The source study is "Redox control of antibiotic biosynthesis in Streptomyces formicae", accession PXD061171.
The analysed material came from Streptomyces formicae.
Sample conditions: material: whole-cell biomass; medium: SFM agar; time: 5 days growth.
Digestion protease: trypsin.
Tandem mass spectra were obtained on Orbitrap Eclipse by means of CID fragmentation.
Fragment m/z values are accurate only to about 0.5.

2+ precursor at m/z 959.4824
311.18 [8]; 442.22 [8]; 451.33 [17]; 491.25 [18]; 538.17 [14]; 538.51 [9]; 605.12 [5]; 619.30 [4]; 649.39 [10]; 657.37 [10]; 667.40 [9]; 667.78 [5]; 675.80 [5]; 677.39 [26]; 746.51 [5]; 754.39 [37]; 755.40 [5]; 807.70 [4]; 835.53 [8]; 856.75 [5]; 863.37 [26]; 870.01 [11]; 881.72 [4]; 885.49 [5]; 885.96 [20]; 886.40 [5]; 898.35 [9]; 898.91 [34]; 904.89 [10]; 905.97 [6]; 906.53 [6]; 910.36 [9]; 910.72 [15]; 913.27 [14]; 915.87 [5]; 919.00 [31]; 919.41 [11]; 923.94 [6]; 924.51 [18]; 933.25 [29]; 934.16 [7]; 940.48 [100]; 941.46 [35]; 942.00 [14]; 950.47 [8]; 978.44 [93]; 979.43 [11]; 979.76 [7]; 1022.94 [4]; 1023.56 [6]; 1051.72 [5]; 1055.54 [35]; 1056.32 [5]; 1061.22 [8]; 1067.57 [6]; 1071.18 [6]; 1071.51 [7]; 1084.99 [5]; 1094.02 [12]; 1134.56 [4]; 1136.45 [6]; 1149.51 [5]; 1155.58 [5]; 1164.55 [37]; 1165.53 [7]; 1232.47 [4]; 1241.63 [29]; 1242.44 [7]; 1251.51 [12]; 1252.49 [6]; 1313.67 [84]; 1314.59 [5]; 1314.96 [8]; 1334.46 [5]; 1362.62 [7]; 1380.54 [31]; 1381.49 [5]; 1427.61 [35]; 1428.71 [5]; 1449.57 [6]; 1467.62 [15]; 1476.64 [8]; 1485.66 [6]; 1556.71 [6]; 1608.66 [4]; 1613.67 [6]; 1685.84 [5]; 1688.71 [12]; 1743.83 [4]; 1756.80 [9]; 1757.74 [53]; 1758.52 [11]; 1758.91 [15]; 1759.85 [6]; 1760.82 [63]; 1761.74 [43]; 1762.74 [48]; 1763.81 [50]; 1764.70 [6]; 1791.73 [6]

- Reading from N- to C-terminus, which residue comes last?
  K, that is, lysine.

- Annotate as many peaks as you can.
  {"y1": 451.33, "b2": 491.25, "y2": 538.17, "a3 or y3-H2O": 649.39, "y3": 667.40, "b3": 677.39, "y4": 754.39, "y4 iso1": 755.40, "a4": 835.53, "b4": 863.37, "y5": 940.48, "y5 iso1": 941.46, "b5": 978.44, "b5 iso1": 979.43, "y6": 1055.54, "b6": 1164.55, "b6 iso1": 1165.53, "y7": 1241.63, "y7 iso1": 1242.44, "b7": 1251.51, "b7 iso1": 1252.49, "b8-H2O": 1362.62, "b8": 1380.54, "b8 iso1": 1381.49, "y8": 1427.61, "y8 iso1": 1428.71, "b9-H2O": 1449.57, "b9": 1467.62, "y9": 1556.71}

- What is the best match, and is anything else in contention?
  1. (+304.21)-GEWWDWSESK(+304.21) | 0.99

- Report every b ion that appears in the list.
  b2, b3, b4, b5, b6, b7, b8 and b9.

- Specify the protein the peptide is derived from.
  Cytoplasmic protein (KY5_3171, A0A291Q921), residues 158 to 167 (other genes whose proteins hold it: 1).